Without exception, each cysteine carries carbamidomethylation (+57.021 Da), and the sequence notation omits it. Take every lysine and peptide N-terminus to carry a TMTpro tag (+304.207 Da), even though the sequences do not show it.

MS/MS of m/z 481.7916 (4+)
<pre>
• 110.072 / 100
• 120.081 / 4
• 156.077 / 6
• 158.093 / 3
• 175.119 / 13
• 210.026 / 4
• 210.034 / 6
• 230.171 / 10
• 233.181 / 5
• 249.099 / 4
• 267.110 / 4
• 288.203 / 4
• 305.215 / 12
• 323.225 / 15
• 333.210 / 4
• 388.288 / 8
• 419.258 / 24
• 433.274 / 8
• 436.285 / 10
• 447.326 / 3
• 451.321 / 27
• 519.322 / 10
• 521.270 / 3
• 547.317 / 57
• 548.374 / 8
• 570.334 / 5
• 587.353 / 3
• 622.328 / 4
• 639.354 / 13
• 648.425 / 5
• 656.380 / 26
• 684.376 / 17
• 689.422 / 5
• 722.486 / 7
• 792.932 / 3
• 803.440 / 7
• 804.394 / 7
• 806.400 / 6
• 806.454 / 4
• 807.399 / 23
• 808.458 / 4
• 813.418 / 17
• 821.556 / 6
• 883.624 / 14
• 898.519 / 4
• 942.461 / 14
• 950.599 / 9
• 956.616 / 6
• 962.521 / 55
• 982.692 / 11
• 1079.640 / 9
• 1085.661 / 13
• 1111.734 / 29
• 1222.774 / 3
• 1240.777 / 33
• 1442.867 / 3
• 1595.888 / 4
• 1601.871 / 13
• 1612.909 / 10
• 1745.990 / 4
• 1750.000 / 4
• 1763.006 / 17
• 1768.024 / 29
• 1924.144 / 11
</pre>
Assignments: 451.321 [y1 +K]; 883.624 [y2 +K]; 982.692 [y3 +V]; 1111.734 [y4 +E]; 1240.777 [y5 +E]; 689.422 [y6^2 +H]; 419.258 [b1 +N]; 547.317 [b2 +Q]; 684.376 [b3 +H]; 813.418 [b4 +E]; 942.461 [b5 +E]; 521.270 [b6^2 +V]; 1222.774 [y5-18]; 519.322 [a2]; 656.380 [a3]; 1924.144 [precursor]; 249.099 [int HE-18]; 267.110 [int HE]; 110.072 [immonium H]; 305.215 [cleaved tag]
Best hit: NQHEEVKK
ID confidence: very high, 99%
Mods: only the fixed ones
Molecular formula: C66[13C]21H145N17[15N]6O24
Mass error: +0.7 ppm
Share of listed intensity explained: 52%
Protein: Golgi integral membrane protein 4-like (LOC103062938, A0A9F5IFR2)
Location: 123-130
Taxon: Python bivittatus
Neutral mass: 1923.137 Da
Order taken from the database: none

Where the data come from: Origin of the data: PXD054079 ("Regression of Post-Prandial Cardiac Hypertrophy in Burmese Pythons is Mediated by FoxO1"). Source species: Python bivittatus. Conditions of this sample: material: heart ventricle tissue; mixed: pooled feeding timepoints (TMT multiplex). Peptides were generated by digestion with trypsin. The instrument in this experiment was Q Exactive HF-X. Where isotope peaks gave a fragment's charge, it was converted to its singly charged m/z.